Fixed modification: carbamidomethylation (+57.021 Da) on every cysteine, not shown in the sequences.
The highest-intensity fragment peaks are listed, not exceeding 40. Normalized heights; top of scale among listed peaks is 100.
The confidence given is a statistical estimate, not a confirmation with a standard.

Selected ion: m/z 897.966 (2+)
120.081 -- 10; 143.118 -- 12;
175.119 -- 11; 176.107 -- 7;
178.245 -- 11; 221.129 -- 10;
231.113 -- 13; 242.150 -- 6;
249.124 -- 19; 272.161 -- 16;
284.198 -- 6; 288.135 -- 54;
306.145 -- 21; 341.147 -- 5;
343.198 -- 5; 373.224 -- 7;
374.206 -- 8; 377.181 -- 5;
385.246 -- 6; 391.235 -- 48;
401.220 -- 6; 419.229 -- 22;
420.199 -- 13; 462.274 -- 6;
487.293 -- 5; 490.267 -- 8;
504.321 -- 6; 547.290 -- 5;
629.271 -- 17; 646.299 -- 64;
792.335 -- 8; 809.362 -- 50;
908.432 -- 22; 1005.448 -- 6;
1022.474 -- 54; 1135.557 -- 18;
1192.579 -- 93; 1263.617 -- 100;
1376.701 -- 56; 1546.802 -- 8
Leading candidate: FTGIIAGLNVYPENMR (prob. 99%)
Formula: C81H127N21O23S; Theoretical neutral mass: 1793.9134 Da; Share of listed intensity explained: 92%; Bonds covered: 12 of 15; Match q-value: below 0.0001
What each peak is:
175.119: y1
420.199: y3
646.299: y5
809.362: y6
908.432: y7
1022.474: y8
1135.557: y9
1192.579: y10
1263.617: y11
1376.701: y12
1546.802: y14
249.124: b2
306.145: b3
419.229: b4
629.271: y5-NH3
792.335: y6-NH3
1005.448: y8-NH3
231.113: b2-H2O
288.135: b3-H2O
401.220: b4-H2O
221.129: a2
391.235: a4
242.150: int IAG
272.161: int TGI
284.198: int GII
341.147: int PEN
377.181: int NVY
385.246: int TGII
490.267: int LNVY
120.081: imm(F)

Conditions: Species sampled: Moorella thermoacetica ATCC 39073. Experimental condition: strain: ATCC 39073. Cleavage enzyme: trypsin. Tandem mass spectra were obtained on Orbitrap Fusion Lumos by means of HCD fragmentation.